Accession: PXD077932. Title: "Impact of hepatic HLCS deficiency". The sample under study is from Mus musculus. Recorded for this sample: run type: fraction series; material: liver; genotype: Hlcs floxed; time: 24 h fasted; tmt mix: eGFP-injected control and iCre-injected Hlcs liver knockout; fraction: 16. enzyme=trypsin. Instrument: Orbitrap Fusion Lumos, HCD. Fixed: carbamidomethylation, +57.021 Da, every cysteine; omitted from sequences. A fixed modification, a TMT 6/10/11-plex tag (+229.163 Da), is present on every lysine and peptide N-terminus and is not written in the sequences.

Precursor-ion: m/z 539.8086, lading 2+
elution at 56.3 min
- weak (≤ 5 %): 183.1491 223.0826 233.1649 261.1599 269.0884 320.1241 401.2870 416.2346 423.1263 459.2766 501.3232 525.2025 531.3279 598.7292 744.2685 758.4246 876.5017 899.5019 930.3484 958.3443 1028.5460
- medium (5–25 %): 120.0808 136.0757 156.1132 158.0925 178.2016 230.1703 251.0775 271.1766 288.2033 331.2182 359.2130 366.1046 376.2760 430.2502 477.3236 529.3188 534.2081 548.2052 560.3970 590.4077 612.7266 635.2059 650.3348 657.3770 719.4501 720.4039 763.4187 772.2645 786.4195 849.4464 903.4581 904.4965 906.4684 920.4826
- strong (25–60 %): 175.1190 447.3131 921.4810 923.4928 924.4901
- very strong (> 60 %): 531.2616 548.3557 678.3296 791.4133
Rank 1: EGDFLLR - 50%; alternatively EGDFLIR - 50%
Fragment assignments under the best match:
imm F 120.0808
y1-17 158.0925
y1 175.1190
tag ion 230.1703
internal-FL-28 233.1649
internal-FL 261.1599
y2-17 271.1766
y2 288.2033
internal-GDF 320.1241
a1 331.2182
b1 359.2130
y3 401.2870
b2 416.2346
b3 531.2616
y4-17 531.3279
y4 548.3557
a4 650.3348
b4 678.3296
y6 720.4039
a5 763.4187
b5 791.4133
a6 876.5017
b6 904.4965